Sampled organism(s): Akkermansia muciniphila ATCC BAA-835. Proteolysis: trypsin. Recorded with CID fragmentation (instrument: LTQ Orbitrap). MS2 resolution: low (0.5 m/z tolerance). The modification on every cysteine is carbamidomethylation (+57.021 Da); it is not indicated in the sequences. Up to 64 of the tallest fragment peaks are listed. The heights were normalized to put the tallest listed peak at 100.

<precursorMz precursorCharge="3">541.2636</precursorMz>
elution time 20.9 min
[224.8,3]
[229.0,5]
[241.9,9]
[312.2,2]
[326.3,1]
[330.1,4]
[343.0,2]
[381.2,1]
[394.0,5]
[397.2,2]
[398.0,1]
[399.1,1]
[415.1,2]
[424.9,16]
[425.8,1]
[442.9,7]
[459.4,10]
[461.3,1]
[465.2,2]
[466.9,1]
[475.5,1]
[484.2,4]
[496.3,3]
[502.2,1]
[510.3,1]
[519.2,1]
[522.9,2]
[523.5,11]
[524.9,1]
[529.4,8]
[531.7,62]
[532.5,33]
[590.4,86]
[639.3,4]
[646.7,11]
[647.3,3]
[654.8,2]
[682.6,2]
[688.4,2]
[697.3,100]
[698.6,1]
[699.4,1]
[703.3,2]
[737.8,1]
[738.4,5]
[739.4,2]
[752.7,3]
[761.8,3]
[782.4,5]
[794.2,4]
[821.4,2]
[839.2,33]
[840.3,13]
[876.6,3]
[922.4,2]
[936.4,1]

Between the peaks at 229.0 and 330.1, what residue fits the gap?
Spacing 101.1 -> threonine (T), residue mass 101.0.

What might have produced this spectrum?
VETLPCKPCFSQR 0.90

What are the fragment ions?
y(6) = 794.2, y(9)^2 = 590.4, y(9)^3 = 394.0, y(10)^2 = 646.7, y(12)^2 = 761.8, b(2) = 229.0, b(3) = 330.1, b(3)-H2O = 312.2, y(5) or y(11)^2 = 697.3